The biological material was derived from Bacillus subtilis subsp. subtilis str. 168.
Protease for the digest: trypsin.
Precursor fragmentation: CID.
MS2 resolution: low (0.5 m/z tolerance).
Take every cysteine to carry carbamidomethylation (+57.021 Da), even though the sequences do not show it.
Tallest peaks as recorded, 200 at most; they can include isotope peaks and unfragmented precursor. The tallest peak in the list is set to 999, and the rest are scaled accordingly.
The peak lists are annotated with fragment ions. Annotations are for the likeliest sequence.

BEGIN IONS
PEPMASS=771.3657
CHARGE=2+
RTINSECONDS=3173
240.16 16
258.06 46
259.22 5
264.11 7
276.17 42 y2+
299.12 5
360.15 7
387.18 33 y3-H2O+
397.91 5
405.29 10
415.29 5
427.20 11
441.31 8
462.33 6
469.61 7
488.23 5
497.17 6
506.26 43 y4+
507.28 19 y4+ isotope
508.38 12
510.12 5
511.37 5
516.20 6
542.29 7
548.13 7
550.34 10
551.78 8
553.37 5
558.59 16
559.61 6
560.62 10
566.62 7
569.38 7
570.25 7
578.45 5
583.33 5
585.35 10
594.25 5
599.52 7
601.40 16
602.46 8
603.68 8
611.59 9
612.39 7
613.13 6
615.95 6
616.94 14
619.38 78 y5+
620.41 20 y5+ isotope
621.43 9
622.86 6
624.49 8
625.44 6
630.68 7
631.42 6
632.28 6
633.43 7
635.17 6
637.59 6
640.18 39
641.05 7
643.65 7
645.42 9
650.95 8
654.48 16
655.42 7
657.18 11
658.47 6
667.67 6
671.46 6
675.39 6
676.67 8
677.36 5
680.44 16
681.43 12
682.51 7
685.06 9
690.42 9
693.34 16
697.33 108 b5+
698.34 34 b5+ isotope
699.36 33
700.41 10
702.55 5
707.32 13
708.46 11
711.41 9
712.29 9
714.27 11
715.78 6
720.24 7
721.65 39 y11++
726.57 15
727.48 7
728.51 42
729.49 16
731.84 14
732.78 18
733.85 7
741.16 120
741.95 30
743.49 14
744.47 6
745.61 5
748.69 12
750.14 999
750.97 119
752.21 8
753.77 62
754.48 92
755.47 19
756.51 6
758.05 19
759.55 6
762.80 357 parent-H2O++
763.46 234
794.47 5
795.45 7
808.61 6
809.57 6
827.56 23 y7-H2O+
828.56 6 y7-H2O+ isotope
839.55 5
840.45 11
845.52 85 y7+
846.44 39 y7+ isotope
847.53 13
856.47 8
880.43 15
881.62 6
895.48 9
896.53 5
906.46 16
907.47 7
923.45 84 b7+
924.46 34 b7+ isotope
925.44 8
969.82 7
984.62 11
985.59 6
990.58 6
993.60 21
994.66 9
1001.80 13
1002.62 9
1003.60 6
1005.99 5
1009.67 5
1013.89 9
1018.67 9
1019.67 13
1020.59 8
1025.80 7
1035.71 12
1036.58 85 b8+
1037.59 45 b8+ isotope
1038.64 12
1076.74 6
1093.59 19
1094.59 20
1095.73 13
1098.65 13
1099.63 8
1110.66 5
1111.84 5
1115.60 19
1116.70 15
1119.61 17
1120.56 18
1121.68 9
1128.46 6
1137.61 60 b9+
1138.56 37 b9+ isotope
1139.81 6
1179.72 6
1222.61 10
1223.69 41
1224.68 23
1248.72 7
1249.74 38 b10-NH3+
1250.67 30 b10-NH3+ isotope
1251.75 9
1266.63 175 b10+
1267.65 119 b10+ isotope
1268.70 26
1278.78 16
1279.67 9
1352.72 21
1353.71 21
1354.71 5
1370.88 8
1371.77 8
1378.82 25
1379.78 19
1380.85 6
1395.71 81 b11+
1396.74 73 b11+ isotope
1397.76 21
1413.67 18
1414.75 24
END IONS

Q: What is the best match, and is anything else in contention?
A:
#1 [Carbamyl]-GYYNRPELTEEK | 90%